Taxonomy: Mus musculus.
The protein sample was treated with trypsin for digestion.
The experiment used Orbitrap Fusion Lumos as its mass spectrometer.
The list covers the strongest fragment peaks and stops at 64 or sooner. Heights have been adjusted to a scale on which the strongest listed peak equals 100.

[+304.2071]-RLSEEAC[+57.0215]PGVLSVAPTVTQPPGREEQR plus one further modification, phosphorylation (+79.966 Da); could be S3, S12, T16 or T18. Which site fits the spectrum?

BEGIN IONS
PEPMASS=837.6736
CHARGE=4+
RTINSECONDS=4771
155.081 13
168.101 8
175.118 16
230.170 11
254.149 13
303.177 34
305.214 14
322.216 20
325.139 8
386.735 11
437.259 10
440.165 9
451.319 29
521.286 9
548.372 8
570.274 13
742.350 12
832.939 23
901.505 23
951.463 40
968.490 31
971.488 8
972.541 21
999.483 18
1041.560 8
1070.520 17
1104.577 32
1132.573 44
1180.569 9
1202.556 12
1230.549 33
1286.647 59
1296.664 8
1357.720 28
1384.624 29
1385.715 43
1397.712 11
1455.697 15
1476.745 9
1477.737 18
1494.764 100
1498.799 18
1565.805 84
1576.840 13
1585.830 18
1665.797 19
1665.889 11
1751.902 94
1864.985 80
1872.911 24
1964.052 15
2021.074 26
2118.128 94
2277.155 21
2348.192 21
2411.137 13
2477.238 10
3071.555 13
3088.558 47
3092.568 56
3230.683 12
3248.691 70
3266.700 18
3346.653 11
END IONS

The assignment to S3 agrees with y16 at 1751.902, y17 at 1864.985 and y20 at 2118.128, while the assignment to S12 does not. What is seen for y13 at 1494.764, y16 at 1751.902 and y20 at 2118.128 fits S3 and does not fit T16. Placement on S3 fits y13 at 1494.764, y16 at 1751.902 and y20 at 2118.128; placement on T18 does not. The modification is located at S3, i.e. [+304.2071]-RLS[+79.9663]EEAC[+57.0215]PGVLSVAPTVTQPPGREEQR.

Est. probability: 99%
Annotation: PG internal 155.081, y1 175.118, PGV internal 254.149, y2 303.177, cleaved tag 305.214, b3-H3PO4++ 322.216, b4-H3PO4++ 386.735, b10++ 742.350, y15++ 832.939, b5-H3PO4 901.505, y8-NH3 951.463, y8 968.490, a5 971.488, b6-H3PO4 972.541, b5 999.483, b6 1070.520, b7-H3PO4 1132.573, y10-NH3 1180.569, a7 1202.556, b7 1230.549, b9-H3PO4 1286.647, y11 1296.664, b9 1384.624, b10-H3PO4 1385.715, y12 1397.712, y13-H2O 1476.745, y13-NH3 1477.737, y13 1494.764, b11-H3PO4 1498.799, y14 1565.805, b12-H3PO4 1585.830, b12-H2O 1665.797, y16 1751.902, y17 1864.985, y18 1964.052, y19 2021.074, y20 2118.128, b20 2477.238